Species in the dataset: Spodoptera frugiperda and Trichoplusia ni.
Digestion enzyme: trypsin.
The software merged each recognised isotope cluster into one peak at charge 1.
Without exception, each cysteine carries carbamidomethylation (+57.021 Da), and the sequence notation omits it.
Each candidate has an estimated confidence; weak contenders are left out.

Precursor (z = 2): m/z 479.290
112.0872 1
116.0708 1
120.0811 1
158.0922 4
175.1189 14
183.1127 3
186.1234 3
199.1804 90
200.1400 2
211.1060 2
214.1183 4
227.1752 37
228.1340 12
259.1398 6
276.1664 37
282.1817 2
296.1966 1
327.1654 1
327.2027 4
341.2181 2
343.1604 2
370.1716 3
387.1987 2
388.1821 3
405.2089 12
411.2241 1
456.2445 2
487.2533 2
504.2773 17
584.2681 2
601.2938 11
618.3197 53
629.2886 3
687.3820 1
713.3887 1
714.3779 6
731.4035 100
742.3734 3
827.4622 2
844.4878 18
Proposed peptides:
- LLLNVETR [99%]
Formula: C42H76N12O13
Bond coverage: 7 of 7
Precursor neutral mass: 956.565 Da
Order not fixed by the main ion series: none
What each peak is:
ion	m/z
y1+	175.1189
y2+	276.1664
y3+	405.2089
y4+	504.2773
y5+	618.3197
y6+	731.4035
y7+	844.4878
b2+	227.1752
y1-NH3+	158.0922
y2-NH3+	259.1398
y3-H2O+	387.1987
y3-NH3+	388.1821
y4-NH3+	487.2533
y5-NH3+	601.2938
y6-H2O+	713.3887
y6-NH3+	714.3779
y7-NH3+	827.4622
a2+	199.1804
int NV-CO	186.1234
int LN-CO	200.1400
int NV	214.1183
int LN	228.1340
int LNV	327.2027
int LLN	341.2181
int NVE	343.1604
int LNVE	456.2445
imm. R-NH3	112.0872